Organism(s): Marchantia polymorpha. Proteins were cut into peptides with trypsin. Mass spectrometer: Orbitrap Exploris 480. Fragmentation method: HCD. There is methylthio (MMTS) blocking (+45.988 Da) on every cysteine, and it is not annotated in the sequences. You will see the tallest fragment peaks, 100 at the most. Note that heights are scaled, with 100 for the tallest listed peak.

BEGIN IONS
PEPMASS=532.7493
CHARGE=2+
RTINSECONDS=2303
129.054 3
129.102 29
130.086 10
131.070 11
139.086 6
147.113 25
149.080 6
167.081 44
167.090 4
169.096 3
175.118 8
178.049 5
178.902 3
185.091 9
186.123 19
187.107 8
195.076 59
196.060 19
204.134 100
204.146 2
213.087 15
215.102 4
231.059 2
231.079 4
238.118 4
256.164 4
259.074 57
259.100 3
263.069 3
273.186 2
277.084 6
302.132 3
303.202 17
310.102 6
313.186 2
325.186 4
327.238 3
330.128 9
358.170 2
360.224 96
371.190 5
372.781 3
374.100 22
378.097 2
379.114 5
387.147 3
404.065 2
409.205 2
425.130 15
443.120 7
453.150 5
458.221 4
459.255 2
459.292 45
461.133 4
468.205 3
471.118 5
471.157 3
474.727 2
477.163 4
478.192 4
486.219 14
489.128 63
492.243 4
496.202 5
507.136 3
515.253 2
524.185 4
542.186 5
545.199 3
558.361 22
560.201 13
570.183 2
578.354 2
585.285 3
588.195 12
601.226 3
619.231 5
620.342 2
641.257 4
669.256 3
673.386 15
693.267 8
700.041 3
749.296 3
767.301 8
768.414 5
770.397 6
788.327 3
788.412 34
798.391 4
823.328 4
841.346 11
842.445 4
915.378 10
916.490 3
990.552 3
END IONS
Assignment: EM[Oxidation]DDVVGVGK (99%)
Monoisotopic mass: 1063.4856 Da; Mass error: -1.4 ppm; Bonds covered: 8 of 9; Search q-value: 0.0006; Species: Marchantia polymorpha; Measured neutral mass: 1063.484 Da; Residues whose order the peaks leave open: E1-M2
Peaks accounted for: {"y1-H2O": 129.102, "y1-NH3": 130.086, "y1": 147.113, "y2-H2O": 186.123, "y2-NH3": 187.107, "y2": 204.134, "b2-CH4SO": 213.087, "internal DV": 215.102, "internal DD": 231.059, "internal VVG": 256.164, "b2-H2O": 259.074, "internal M[Oxidation]D": 263.069, "b2": 277.084, "y3": 303.202, "internal VGVG": 313.186, "internal DDV": 330.128, "y4": 360.224, "internal DVVG": 371.190, "b3-H2O": 374.100, "internal M[Oxidation]DD": 378.097, "y5": 459.292, "internal M[Oxidation]DDV": 477.163, "b4-H2O": 489.128, "b4": 507.136, "y6": 558.361, "b5-H2O": 588.195, "y7": 673.386, "y8-H2O": 770.397, "y8": 788.412}